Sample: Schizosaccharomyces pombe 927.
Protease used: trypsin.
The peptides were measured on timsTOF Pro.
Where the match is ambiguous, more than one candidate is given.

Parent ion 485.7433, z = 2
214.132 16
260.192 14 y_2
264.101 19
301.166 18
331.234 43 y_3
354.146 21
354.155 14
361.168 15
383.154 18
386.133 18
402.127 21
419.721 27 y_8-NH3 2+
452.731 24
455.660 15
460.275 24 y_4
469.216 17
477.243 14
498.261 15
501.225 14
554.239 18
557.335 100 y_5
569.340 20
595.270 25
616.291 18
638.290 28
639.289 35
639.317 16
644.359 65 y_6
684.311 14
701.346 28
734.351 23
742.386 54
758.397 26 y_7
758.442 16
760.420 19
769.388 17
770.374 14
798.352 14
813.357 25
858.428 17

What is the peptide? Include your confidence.
DPNSPEALK [99%]

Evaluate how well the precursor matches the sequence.
Taking 485.7456 as the calculated m/z, the error equals -4.8 ppm.